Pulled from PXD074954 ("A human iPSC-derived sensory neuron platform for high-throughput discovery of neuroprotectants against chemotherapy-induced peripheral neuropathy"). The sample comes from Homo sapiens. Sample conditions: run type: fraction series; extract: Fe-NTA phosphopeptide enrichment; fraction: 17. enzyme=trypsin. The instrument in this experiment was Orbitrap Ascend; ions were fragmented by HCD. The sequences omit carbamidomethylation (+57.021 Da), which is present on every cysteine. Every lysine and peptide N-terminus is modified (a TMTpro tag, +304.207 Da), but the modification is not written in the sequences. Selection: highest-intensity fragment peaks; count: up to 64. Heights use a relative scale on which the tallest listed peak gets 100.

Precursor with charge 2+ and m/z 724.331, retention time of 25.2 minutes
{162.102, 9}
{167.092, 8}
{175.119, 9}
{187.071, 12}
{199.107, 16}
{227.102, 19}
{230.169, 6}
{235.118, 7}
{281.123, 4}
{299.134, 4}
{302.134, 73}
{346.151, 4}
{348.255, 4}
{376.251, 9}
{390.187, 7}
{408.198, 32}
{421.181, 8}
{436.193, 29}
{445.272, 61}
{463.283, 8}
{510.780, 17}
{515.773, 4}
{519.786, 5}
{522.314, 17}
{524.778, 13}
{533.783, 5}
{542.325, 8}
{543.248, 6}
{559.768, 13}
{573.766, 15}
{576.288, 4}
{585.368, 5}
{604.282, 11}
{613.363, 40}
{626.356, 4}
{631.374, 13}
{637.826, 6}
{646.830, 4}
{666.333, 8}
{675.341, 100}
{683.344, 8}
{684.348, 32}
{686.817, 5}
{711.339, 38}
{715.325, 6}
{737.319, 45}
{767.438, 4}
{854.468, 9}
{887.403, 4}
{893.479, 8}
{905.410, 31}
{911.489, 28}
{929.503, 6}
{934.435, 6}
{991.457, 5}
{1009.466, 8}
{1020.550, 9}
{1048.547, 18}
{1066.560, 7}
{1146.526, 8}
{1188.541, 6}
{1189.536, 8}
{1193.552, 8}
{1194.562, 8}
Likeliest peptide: AS[+79.9663]PAPGSGHPEG - 99%
Explained intensity: 69%
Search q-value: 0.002
Protein's organism: Homo sapiens
Order not shown by the fragments: P3-A4, P5-G8, P10-E11
Annotated peaks: 187.071 [y2-18]; 199.107 [internal PE-28]; 227.102 [internal PE]; 235.118 [internal HP]; 299.134 [internal PGSG]; 302.134 [y3]; 348.255 [a1]; 376.251 [b1]; 421.181 [y4-18]; 436.193 [internal PGSGH]; 445.272 [b2-98]; 524.778 [b9-98^2+]; 542.325 [b3-98]; 543.248 [b2]; 573.766 [b9^2+]; 613.363 [b4-98]; 637.826 [b11-98^2+]; 675.341 [precursor-98^2+]; 683.344 [a4]; 686.817 [b11^2+]; 711.339 [b4]; 715.325 [precursor-18^2+]; 737.319 [y8]; 767.438 [b6-98]; 854.468 [b7-98]; 887.403 [y10-18]; 905.410 [y10]; 911.489 [b8-98]; 934.435 [b7-18]; 991.457 [b8-18]; 1009.466 [b8]; 1048.547 [b9-98]; 1146.526 [b9]